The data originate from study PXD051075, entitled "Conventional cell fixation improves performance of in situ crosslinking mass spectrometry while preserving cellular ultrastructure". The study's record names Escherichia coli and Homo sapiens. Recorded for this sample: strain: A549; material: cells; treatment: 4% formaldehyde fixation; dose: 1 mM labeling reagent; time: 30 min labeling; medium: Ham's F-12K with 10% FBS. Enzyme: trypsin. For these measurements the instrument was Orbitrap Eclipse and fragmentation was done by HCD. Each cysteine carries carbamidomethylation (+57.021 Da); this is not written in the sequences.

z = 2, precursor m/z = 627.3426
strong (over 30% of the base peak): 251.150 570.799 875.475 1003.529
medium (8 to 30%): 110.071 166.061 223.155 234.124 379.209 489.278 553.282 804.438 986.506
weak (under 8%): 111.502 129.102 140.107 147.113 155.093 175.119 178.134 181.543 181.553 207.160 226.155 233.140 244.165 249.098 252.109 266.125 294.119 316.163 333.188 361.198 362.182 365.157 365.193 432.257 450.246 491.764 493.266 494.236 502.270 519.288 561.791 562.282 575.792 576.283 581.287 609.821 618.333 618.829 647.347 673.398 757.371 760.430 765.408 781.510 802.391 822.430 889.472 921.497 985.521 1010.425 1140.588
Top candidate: LHQAMK(prop)GVGTR
How sure: very likely
PTMs: propionylation on K6
Precursor mass error: -0.3 ppm
Bond coverage: 9 of 10
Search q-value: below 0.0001
Source protein: Annexin A1 (ANXA1, P04083)
Position in protein: 282-292
Protein's organism: Homo sapiens
Peak labels: {"y1+": 175.119, "y3+": 333.188, "y4+": 432.257, "y5+": 489.278, "y6+": 673.398, "y7+": 804.438, "y8+": 875.475, "y9+": 1003.529, "y9++": 502.270, "y10+": 1140.588, "y10++": 570.799, "b2+": 251.150, "b3+": 379.209, "b4+": 450.246, "b5+": 581.287, "b6+": 765.408, "b7+": 822.430, "b8+": 921.497, "y3-NH3+": 316.163, "y9-H2O+": 985.521, "y9-NH3+": 986.506, "y9-H2O++": 493.266, "y10-H2O++": 561.791, "y10-NH3++": 562.282, "b2-H2O+": 233.140, "b3-H2O+": 361.198, "b3-NH3+": 362.182, "a2+": 223.155, "prec-H2O++": 618.333, "prec-NH3++": 618.829, "int(HQ)": 266.125, "immonium H": 110.071}